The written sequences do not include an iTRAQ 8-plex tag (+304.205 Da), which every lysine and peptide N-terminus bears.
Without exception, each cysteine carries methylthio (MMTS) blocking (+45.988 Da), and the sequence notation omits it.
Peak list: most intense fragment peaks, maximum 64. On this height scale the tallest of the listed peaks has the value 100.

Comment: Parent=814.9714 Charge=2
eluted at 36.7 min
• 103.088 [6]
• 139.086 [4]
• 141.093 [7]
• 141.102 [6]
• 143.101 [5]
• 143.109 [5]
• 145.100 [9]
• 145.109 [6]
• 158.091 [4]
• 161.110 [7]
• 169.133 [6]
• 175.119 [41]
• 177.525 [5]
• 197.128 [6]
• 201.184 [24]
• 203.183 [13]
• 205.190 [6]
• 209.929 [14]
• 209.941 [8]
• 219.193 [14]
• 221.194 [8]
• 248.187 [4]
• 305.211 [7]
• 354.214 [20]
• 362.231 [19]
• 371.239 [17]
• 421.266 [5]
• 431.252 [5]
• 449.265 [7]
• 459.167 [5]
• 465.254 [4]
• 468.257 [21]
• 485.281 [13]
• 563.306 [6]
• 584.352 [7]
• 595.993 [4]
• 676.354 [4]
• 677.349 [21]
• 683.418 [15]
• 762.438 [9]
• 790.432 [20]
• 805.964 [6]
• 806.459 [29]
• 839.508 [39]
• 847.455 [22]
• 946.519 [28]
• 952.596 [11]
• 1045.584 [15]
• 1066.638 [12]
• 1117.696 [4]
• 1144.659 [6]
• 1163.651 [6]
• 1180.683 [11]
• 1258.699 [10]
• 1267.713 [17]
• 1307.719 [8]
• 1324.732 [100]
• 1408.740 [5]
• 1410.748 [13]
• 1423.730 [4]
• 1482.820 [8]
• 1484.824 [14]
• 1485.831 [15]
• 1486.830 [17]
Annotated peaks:
y1-NH3	158.091
internal PV-CO	169.133
y1	175.119
internal PV	197.128
cleaved tag	305.211
y3-NH3	354.214
b1	362.231
y3	371.239
a2	421.266
b2-H2O	431.252
b2	449.265
y4-NH3	468.257
y4	485.281
b3	563.306
y5	584.352
b4	677.349
y6	683.418
a5	762.438
b5	790.432
prec-H2O 2+	805.964
prec-NH3 2+	806.459
y8	839.508
b6	847.455
b7	946.519
y9	952.596
b8	1045.584
y10	1066.638
b9	1144.659
y11-NH3	1163.651
y11	1180.683
b10	1258.699
y12	1267.713
Interpretation: GSNNIGVVVNPVR
Certainty: very high, 99%
Elemental formula: C63[13C]7H121N22[15N]O21; Monoisotopic mass: 1627.9313 Da; Cleavages seen: 11 of 12; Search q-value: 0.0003; Precursor neutral mass: 1627.928 Da

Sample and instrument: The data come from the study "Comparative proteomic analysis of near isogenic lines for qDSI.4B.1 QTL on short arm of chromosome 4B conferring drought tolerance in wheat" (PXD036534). Taxon: Triticum aestivum. The sample: strain: near-isogenic line pair qDSI.4B.1-8; material: flag leaf; time: 7 days after anthesis; fraction: 8. enzyme=trypsin. Note that the instrument was Q Exactive HF.